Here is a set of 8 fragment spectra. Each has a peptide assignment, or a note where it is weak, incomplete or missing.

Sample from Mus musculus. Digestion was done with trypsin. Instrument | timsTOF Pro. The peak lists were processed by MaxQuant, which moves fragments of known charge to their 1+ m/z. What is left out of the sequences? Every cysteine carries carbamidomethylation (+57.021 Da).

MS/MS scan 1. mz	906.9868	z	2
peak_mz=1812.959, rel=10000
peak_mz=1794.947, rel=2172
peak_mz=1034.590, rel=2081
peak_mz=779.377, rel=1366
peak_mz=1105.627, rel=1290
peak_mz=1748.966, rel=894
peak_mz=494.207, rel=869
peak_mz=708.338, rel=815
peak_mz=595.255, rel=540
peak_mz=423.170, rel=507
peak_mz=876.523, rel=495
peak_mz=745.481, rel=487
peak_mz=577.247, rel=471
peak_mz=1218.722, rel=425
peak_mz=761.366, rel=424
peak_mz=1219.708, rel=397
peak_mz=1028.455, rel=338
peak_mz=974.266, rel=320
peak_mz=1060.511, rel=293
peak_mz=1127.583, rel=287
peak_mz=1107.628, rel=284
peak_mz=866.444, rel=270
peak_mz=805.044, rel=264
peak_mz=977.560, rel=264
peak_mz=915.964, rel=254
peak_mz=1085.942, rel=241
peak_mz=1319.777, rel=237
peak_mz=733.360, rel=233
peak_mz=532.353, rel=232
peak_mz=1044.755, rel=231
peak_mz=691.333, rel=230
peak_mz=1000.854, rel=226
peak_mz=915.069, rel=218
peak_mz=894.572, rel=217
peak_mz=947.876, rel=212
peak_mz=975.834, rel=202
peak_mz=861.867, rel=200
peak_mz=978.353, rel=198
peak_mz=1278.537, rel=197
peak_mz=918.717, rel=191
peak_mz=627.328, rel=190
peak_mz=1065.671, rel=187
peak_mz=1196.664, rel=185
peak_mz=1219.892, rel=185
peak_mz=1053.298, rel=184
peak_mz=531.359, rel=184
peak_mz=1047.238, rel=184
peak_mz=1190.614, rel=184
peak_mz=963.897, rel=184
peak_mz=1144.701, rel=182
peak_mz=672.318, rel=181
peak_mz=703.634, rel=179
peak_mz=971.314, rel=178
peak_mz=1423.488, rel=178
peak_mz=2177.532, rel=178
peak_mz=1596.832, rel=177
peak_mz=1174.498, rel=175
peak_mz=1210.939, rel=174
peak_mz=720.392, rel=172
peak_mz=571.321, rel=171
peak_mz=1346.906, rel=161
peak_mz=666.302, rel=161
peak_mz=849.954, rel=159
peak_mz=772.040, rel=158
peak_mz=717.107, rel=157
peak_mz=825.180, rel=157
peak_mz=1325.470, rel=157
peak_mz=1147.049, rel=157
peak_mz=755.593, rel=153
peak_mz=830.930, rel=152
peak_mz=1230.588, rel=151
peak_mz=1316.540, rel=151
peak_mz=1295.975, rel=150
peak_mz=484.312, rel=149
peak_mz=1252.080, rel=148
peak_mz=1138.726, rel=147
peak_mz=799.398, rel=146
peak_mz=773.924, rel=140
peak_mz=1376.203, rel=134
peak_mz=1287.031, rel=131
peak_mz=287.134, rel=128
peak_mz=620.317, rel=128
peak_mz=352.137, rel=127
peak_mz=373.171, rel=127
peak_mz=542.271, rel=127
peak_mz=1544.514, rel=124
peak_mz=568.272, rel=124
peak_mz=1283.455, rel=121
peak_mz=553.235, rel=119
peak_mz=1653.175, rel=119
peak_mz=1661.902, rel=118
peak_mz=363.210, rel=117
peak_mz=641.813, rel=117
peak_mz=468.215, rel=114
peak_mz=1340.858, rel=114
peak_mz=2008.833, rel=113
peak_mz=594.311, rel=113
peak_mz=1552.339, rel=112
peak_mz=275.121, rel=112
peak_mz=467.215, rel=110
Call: FGM[+15.9949]AATLAGTMK[+86.0368]SLIAK, highly likely
Mods: oxidation on M3 and hydroxyisobutyrylation on K12
Bond coverage: 10 of 16
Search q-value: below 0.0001
Precursor neutral mass: 1811.959 Da
Ions assigned: 531.359 (y5) | 745.481 (y6) | 876.523 (y7) | 977.560 (y8) | 1034.590 (y9) | 1105.627 (y10) | 1218.722 (y11) | 1319.777 (y12) | 352.137 (b3) | 423.170 (b4) | 494.207 (b5) | 595.255 (b6) | 708.338 (b7) | 779.377 (b8) | 641.813 (b12 2+) | 577.247 (b6-H2O) | 761.366 (b8-H2O) | 733.360 (b14-NH3 2+) | 1812.959 (precursor)

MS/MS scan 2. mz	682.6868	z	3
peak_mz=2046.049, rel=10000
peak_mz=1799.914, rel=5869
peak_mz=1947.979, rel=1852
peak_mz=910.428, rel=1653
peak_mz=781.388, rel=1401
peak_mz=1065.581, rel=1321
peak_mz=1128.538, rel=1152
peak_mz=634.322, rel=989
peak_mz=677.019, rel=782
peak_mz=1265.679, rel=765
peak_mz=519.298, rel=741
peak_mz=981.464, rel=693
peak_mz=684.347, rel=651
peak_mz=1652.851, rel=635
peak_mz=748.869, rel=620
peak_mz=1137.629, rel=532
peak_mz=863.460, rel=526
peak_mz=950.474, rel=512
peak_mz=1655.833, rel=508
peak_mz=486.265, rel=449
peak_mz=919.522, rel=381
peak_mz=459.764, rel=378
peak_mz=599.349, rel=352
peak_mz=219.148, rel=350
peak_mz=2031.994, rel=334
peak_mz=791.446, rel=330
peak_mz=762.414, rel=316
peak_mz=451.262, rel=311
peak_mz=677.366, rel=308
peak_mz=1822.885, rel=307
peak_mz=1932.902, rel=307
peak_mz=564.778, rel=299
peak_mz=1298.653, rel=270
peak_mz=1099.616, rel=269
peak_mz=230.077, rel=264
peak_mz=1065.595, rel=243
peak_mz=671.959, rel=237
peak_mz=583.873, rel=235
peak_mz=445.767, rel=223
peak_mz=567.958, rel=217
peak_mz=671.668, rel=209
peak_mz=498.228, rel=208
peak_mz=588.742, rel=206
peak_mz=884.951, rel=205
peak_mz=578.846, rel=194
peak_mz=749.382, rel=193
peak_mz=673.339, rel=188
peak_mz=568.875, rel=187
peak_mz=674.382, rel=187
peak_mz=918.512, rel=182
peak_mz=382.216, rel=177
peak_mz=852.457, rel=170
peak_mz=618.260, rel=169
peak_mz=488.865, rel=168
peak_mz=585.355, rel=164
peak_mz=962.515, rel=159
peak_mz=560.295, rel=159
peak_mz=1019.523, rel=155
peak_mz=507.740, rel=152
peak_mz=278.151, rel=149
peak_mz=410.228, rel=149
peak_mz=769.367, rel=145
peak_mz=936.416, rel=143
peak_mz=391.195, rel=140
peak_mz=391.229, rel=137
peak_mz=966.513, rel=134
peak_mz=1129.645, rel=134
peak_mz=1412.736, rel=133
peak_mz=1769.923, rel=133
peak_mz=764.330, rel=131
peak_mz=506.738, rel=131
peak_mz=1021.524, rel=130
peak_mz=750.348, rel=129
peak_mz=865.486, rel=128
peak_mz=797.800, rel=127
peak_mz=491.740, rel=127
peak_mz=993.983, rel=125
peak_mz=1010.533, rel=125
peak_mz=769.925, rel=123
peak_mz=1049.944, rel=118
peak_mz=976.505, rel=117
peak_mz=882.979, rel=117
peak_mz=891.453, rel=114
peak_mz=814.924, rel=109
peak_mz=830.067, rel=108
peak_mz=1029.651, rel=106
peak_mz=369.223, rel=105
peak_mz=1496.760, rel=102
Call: VFFRPGK[+86.0368]FAEFDQIMK, more likely than not
Precursor neutral mass: 2045.039 Da
Ions assigned: 278.151 (y2) | 519.298 (y4) | 634.322 (y5) | 781.388 (y6) | 391.195 (y6 2+) | 910.428 (y7) | 981.464 (y8) | 1128.538 (y9) | 564.778 (y9 2+) | 1496.760 (y12) | 748.869 (y12 2+) | 1652.851 (y13) | 1799.914 (y14) | 918.512 (b7) | 459.764 (b7 2+) | 1065.581 (b8) | 1265.679 (b10) | 1412.736 (b11) | 1655.833 (b13) | 884.951 (b14 2+) | 950.474 (b15 2+) | 891.453 (y14-H2O 2+) | 560.295 (b9-NH3 2+) | 219.148 (a2) | 677.019 (precursor-NH3 3+) | 2046.049 (precursor)

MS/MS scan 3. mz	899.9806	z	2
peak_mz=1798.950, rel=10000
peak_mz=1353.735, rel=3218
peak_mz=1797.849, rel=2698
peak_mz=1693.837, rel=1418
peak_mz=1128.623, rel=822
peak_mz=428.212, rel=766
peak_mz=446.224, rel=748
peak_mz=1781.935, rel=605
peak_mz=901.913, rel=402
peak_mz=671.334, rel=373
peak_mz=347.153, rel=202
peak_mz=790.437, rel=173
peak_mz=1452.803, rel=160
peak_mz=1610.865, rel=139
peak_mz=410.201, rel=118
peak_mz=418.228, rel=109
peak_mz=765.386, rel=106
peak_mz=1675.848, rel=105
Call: TSGTVPQPQLLNSK[+72.0211]EK, less likely
Precursor neutral mass: 1797.947 Da
Ions assigned: 1128.623 (y9) | 1353.735 (y11) | 1452.803 (y12) | 1610.865 (y14) | 347.153 (b4) | 446.224 (b5) | 671.334 (b7) | 428.212 (b5-H2O) | 418.228 (a5) | 1798.950 (precursor)

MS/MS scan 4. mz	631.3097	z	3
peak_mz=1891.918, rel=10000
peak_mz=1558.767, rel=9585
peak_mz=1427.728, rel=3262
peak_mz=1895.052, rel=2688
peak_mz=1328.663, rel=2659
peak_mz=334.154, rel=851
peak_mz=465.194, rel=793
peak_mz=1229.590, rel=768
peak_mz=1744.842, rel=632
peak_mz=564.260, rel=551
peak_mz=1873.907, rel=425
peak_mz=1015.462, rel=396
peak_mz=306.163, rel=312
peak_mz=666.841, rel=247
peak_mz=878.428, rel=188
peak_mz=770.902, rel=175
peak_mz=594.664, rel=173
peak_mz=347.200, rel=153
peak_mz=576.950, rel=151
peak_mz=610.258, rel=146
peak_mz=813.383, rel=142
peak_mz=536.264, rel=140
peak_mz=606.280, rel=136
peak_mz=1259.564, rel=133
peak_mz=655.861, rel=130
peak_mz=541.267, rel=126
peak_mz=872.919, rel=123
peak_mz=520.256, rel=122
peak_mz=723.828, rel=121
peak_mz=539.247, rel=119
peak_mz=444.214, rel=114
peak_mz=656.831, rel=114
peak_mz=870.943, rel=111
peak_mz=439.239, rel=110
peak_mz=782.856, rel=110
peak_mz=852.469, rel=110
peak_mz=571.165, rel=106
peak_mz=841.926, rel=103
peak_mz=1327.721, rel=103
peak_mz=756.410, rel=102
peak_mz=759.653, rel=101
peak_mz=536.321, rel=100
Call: FWMVVK[+86.0368]EDGHMVTAR, highly likely
Mods: hydroxyisobutyrylation on K6
Bond coverage: 8 of 14
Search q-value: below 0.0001
Precursor neutral mass: 1890.907 Da
Ions assigned: 347.200 (y3) | 1015.462 (y9) | 1229.590 (y10) | 1328.663 (y11) | 1427.728 (y12) | 1558.767 (y13) | 1744.842 (y14) | 872.919 (y14 2+) | 334.154 (b2) | 465.194 (b3) | 564.260 (b4) | 439.239 (b6 2+) | 723.828 (b11 2+) | 306.163 (a2) | 536.264 (a4) | 1891.918 (precursor)

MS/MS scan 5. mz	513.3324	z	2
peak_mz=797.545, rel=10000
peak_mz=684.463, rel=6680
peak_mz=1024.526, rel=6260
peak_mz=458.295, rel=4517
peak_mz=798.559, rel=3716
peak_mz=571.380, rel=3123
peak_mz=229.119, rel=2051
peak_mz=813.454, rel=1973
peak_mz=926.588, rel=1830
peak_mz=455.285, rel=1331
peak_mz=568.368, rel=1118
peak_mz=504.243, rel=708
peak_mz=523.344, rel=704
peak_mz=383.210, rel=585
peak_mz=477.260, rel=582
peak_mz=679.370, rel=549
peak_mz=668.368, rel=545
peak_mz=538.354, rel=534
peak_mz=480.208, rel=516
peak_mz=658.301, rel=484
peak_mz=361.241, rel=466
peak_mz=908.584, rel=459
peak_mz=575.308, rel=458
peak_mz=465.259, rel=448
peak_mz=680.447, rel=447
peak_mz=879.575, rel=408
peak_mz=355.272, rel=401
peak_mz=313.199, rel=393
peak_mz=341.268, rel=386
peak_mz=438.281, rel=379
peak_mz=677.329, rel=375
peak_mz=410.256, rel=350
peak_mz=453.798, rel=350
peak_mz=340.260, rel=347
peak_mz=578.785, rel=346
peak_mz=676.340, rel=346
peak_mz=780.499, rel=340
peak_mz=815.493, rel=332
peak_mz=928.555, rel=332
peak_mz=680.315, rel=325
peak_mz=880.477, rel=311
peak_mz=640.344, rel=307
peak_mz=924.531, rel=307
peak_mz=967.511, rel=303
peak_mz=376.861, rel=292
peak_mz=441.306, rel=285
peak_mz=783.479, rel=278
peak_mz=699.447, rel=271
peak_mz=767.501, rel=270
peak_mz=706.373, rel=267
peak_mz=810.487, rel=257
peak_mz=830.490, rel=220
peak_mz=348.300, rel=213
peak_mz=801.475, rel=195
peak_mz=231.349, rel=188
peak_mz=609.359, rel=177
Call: VELLLPK[+86.0368]K, highly likely; VELLLPKK[+86.0368], less likely
Same sequence; the site is what is uncertain.
Mods: hydroxyisobutyrylation on K7
Bond coverage: 6 of 7
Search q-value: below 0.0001
Precursor neutral mass: 1024.650 Da
Ions assigned (top candidate): 361.241 (y2) | 458.295 (y3) | 571.380 (y4) | 684.463 (y5) | 797.545 (y6) | 926.588 (y7) | 229.119 (b2) | 455.285 (b4) | 568.368 (b5) | 908.584 (y7-H2O) | 340.260 (internal-LLL) | 538.354 (internal-LLPK[+86.0368])

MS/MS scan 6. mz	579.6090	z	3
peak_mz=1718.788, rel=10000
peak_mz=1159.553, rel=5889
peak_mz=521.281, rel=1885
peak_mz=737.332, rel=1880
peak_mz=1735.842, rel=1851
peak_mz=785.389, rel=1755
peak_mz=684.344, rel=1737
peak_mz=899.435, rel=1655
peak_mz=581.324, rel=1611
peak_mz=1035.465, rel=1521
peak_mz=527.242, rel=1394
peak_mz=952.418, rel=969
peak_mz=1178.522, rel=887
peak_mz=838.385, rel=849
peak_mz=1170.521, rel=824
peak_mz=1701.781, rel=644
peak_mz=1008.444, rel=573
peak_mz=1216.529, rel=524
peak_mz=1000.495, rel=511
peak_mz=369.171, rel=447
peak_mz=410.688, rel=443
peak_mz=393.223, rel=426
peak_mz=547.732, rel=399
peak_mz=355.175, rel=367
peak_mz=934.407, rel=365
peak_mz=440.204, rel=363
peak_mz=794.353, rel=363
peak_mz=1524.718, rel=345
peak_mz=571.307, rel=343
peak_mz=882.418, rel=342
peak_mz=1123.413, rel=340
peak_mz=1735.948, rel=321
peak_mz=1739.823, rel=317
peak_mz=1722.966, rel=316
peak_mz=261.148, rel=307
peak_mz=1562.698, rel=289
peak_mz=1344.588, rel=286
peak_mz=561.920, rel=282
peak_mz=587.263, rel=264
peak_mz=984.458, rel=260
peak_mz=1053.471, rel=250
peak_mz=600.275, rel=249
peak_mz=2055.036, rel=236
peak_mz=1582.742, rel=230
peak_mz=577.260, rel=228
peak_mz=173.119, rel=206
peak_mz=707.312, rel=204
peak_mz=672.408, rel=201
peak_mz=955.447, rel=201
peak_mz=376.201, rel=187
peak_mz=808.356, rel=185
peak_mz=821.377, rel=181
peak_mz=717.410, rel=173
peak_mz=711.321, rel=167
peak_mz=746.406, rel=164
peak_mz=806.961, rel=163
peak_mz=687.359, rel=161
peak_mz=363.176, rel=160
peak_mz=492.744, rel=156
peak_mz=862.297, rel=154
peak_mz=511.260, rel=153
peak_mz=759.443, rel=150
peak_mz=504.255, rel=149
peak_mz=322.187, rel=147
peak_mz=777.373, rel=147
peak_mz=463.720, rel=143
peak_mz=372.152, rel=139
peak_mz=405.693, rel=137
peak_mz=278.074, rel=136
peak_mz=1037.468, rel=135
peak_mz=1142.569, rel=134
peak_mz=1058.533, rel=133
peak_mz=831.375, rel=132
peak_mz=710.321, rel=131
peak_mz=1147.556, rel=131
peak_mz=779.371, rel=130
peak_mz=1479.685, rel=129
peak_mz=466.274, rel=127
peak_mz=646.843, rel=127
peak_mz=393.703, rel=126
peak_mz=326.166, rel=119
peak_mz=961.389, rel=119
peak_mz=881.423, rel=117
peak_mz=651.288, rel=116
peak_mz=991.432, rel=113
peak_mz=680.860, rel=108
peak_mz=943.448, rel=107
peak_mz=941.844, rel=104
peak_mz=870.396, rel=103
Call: HHDK[+72.0211]FTNTYQAFR, highly likely
Mods: lactylation on K4
Bond coverage: 9 of 12
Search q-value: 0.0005
Precursor neutral mass: 1735.805 Da
Ions assigned: 322.187 (y2) | 393.223 (y3) | 521.281 (y4) | 261.148 (y4 2+) | 684.344 (y5) | 785.389 (y6) | 899.435 (y7) | 1000.495 (y8) | 1147.556 (y9) | 737.332 (b5) | 369.171 (b5 2+) | 838.385 (b6) | 952.418 (b7) | 1053.471 (b8) | 527.242 (b8 2+) | 1216.529 (b9) | 1344.588 (b10) | 1562.698 (b12) | 376.201 (y3-NH3) | 504.255 (y4-NH3) | 881.423 (y7-H2O) | 882.418 (y7-NH3) | 1582.742 (y12-NH3) | 410.688 (b6-H2O 2+) | 934.407 (b7-H2O) | 1035.465 (b8-H2O) | 600.275 (internal-HDK[+72.0211]F)

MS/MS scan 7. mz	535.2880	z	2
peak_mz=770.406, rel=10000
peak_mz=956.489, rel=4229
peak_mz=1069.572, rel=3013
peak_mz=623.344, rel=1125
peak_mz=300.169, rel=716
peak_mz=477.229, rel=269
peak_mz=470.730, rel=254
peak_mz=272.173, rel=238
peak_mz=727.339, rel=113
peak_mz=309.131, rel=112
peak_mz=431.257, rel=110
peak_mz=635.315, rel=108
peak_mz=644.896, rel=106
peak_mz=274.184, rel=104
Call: IWFDK[+86.0368]FK, more likely than not; IWFDKFK[+86.0368], less likely
Same sequence; the site is what is uncertain.
Precursor neutral mass: 1068.561 Da
Ions assigned (top candidate): 623.344 (y4) | 770.406 (y5) | 956.489 (y6) | 300.169 (b2) | 272.173 (a2) | 1069.572 (precursor)

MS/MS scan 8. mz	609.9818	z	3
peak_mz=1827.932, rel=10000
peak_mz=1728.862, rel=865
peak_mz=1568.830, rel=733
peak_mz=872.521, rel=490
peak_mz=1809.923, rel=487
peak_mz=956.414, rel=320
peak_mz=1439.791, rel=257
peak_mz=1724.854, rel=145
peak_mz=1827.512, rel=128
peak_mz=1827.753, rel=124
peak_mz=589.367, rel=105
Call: VCEITHESPSVK[+86.0368]SLR, about even
Precursor neutral mass: 1826.924 Da
Ions assigned: 589.367 (y4) | 872.521 (y7) | 1439.791 (y12) | 1568.830 (y13) | 1728.862 (y14) | 956.414 (b8) | 1827.932 (precursor)